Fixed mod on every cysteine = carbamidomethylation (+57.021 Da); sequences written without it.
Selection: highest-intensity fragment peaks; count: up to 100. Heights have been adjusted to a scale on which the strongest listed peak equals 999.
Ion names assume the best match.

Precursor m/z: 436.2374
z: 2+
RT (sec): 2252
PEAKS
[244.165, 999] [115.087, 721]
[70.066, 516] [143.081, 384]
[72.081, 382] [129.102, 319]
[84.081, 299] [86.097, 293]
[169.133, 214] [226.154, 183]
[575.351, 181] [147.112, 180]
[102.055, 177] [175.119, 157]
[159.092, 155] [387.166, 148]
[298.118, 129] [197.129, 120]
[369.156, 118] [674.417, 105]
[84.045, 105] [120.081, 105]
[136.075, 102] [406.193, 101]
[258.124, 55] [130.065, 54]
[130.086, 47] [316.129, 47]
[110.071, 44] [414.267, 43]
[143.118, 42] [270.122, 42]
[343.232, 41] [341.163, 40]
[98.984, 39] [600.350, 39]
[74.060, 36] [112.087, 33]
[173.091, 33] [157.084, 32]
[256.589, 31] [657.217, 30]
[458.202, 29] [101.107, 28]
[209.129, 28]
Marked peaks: 147.112 [y1], 244.165 [y2], 343.232 [y3], 414.267 [y4], 600.350 [y5], 143.081 [b2], 458.202 [b4], 129.102 [y1-H2O], 130.086 [y1-NH3], 226.154 [y2-H2O], 115.087 [a2], 169.133 [internal VP-CO], 197.129 [internal VP], 258.124 [internal WA], 298.118 [internal EW-H2O], 316.129 [internal EW], 369.156 [internal AEW-H2O], 387.166 [internal AEW], 70.066 [imm(P)], 72.081 [imm(V)], 84.045 [imm(E-H2O)], 84.081 [imm(K-NH3)], 101.107 [imm(K)], 102.055 [imm(E)], 159.092 [imm(W)]
ID: AAEWAVPK
ID confidence: 0.99
Monoisotopic mass: 870.4600 Da; Matched intensity: 78%; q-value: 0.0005; Protein: Exodeoxyribonuclease 7 large subunit (xseA, A0A1I7NLL0); Position in protein: 274-281; Residues whose order the peaks leave open: none

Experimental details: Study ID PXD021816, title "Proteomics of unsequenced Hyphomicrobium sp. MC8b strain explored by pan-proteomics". The sample was obtained from Hyphomicrobium sp. MC8b. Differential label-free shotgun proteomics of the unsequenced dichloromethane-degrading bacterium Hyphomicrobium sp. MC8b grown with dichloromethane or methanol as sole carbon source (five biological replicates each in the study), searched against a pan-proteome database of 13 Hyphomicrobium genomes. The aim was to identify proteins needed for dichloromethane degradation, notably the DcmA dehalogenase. The peptides come from proteins digested with trypsin. Note that the instrument was Q Exactive HF.